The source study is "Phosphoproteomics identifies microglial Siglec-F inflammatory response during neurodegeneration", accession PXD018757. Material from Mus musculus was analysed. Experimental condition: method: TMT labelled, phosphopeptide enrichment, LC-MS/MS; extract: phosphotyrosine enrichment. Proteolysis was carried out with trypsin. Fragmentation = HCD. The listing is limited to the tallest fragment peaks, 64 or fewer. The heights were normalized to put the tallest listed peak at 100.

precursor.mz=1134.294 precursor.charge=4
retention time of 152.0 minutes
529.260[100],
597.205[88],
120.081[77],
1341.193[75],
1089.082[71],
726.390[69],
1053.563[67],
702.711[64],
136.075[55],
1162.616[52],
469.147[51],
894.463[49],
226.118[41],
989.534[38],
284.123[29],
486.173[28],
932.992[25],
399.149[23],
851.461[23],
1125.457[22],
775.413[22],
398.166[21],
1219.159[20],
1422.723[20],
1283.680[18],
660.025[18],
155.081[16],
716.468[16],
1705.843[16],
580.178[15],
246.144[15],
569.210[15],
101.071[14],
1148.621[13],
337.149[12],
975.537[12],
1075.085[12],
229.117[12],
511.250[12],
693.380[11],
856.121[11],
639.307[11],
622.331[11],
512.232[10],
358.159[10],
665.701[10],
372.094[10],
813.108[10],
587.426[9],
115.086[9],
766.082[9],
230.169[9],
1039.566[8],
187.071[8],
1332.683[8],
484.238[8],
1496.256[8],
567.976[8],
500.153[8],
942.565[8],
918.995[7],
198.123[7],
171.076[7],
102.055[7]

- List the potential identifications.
  [TMT6plex]-K[TMT6plex]EPEERPTFEYLQAFLEDYFTSTEPQY[Phospho]QPGENL (0.90)

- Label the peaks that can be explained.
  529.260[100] y5,
597.205[88] int PQY[Phospho]Q,
120.081[77] immonium F,
1341.193[75] b18++,
1089.082[71] b14++,
726.390[69] b14+++,
1053.563[67] b13++,
702.711[64] b13+++,
136.075[55] immonium Y,
1162.616[52] b15++,
469.147[51] int PQY[Phospho],
894.463[49] b18+++,
226.118[41] int PQ,
989.534[38] b12++,
284.123[29] int PGE,
486.173[28] ?,
932.992[25] b11++,
399.149[23] ?,
851.461[23] b10++,
1125.457[22] y9,
775.413[22] b15+++,
398.166[21] int PGEN,
1219.159[20] b16++,
1422.723[20] b19++,
1283.680[18] b17++,
660.025[18] b12+++,
155.081[16] int PG,
716.468[16] b2,
1705.843[16] ?,
580.178[15] ?,
246.144[15] y2,
569.210[15] ?,
101.071[14] immonium Q,
1148.621[13] ?,
337.149[12] ?,
975.537[12] ?,
1075.085[12] ?,
229.117[12] y2-NH3,
511.250[12] y5-H2O,
693.380[11] ?,
856.121[11] b17+++,
639.307[11] y6-H2O,
622.331[11] b11+++,
512.232[10] y5-NH3,
358.159[10] y3-NH3,
665.701[10] ?,
372.094[10] int QY[Phospho],
813.108[10] b16+++,
587.426[9] b1,
115.086[9] ?,
766.082[9] ?,
230.169[9] cleaved tag,
1039.566[8] ?,
187.071[8] int GE,
1332.683[8] b18-NH3++,
484.238[8] ?,
1496.256[8] b20++,
567.976[8] b10+++,
500.153[8] int QY[Phospho]Q,
942.565[8] b4,
918.995[7] ?,
198.123[7] int PQ-CO,
171.076[7] ?,
102.055[7] immonium E